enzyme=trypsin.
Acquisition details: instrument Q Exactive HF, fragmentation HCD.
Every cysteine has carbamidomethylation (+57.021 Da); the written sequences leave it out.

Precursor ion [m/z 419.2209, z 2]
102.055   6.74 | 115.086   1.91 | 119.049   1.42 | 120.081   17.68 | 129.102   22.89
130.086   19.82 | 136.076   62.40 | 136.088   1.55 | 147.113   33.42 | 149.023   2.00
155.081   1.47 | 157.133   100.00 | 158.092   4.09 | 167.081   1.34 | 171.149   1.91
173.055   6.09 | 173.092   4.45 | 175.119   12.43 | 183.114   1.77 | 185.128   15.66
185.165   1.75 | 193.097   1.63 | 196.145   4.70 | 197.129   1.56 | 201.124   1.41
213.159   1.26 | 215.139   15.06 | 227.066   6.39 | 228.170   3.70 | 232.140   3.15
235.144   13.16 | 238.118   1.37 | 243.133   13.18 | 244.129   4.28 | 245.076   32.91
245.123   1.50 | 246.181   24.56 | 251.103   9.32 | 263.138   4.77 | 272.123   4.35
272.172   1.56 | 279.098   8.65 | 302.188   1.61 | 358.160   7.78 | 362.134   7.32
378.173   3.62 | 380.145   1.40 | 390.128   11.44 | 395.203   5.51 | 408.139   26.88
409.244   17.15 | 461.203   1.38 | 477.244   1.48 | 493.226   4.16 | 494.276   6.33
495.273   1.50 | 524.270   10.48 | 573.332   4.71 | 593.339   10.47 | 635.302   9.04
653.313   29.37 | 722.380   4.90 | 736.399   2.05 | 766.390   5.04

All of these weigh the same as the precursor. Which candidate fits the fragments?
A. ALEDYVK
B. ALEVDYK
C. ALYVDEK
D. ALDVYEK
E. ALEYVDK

A fits best.

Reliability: 99%
Labelled peaks:
m/z 102.055: immonium E
m/z 129.102: y1-18
m/z 130.086: y1-17
m/z 136.076: immonium Y
m/z 147.113: y1
m/z 157.133: a2
m/z 185.128: b2
m/z 215.139: internal LE-28
m/z 227.066: internal ED-18
m/z 228.170: y2-18
m/z 235.144: internal YV-28
m/z 243.133: internal LE
m/z 245.076: internal ED
m/z 246.181: y2
m/z 251.103: internal DY-28
m/z 263.138: internal YV
m/z 279.098: internal DY
m/z 358.160: internal LED
m/z 390.128: internal EDY-18
m/z 408.139: internal EDY
m/z 409.244: y3
m/z 524.270: y4
m/z 635.302: y5-18
m/z 653.313: y5
m/z 766.390: y6